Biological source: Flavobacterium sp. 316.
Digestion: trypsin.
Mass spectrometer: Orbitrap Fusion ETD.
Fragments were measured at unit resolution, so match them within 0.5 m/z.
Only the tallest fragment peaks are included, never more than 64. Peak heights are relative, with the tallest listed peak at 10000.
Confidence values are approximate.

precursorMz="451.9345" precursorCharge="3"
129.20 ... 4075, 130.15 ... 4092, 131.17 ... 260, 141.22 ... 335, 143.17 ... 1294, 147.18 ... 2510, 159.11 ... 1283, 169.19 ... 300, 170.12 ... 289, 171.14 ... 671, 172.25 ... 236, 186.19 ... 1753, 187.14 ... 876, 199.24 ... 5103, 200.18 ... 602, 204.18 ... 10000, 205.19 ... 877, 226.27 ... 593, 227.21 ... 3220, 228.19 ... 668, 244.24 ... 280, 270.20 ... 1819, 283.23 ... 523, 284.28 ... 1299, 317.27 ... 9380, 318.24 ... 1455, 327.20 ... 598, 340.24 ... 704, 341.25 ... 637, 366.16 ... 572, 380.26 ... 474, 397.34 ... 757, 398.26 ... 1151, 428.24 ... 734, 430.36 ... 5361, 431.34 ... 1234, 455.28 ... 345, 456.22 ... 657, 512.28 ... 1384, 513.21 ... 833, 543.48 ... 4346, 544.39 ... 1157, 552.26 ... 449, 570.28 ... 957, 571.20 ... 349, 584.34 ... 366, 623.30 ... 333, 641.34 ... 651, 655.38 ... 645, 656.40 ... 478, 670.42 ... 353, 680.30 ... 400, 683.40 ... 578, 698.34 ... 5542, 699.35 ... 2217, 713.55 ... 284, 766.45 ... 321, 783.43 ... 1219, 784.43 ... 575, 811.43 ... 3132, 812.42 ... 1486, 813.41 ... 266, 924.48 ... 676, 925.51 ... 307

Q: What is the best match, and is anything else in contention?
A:
1. KPGDWGGIIILGK: firm

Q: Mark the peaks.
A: y1 147.18, y2 204.18, y3 317.27, y4 430.36, y5 543.48, y7 713.55, b2 226.27, b3 283.23, b4 398.26, b5 584.34, b6 641.34, b7 698.34, b8 811.43, b9 924.48, y1-H2O 129.20, y1-NH3 130.15, y2-H2O 186.19, b4-H2O 380.26, b6-H2O 623.30, W immonium 159.11, y4 M+1 431.34, y5 M+1 544.39, b7 M+1 699.35, b8 M+1 812.42, b9 M+1 925.51

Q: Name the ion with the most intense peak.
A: The peak at m/z 204.18 comes from y2, that is, the last 2 residues (GK), charge 1+.